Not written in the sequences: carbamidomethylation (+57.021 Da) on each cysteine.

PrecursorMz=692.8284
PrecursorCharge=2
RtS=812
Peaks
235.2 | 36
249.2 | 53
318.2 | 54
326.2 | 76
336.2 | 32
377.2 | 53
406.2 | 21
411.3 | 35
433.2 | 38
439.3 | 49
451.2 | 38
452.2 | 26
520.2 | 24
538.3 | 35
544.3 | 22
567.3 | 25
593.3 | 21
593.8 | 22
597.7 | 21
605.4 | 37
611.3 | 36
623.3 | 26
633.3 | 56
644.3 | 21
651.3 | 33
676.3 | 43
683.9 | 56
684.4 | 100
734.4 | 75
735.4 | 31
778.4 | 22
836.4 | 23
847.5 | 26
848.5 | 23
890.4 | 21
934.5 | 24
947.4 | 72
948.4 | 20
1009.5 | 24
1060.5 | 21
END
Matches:
* YATDSIEDLKTE - 0.99
Modified residues: none
Elemental formula: C59H93N13O25
Calculated mass: 1383.6406 Da
Mass error: +1.2 ppm
Intensity explained: 52%
Measured neutral mass: 1383.642 Da
Cleavage: one end was not made by the enzyme
Order not fixed by the main ion series: D8-L9, T11-E12
Annotation: [(235.2, "b2"), (249.2, "y2"), (318.2, "b3-18"), (336.2, "b3"), (377.2, "y3"), (433.2, "b4-18"), (451.2, "b4"), (520.2, "b5-18"), (538.3, "b5"), (605.4, "y5"), (611.3, "y11^2"), (623.3, "a6"), (633.3, "b6-18"), (651.3, "b6"), (683.9, "prec-18^2"), (734.4, "y6"), (735.4, "y6 isotope"), (847.5, "y7"), (934.5, "y8")]

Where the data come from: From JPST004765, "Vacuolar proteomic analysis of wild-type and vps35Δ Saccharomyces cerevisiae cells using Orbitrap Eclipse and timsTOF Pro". The material is from Saccharomyces cerevisiae. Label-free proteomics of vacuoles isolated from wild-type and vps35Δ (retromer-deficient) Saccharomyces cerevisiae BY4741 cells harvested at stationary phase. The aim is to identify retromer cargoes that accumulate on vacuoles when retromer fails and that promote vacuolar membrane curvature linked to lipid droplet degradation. Vacuoles isolated from stationary-phase yeast cells; label-free LC-MS/MS acquired on Orbitrap Eclipse and timsTOF Pro for cross-validation. Sample details: strain: BY4741; material: isolated vacuoles; genotype: vps35 deletion; time: stationary phase. Peptides were generated by digestion with trypsin. Expect fragment mass errors of up to 0.5 m/z.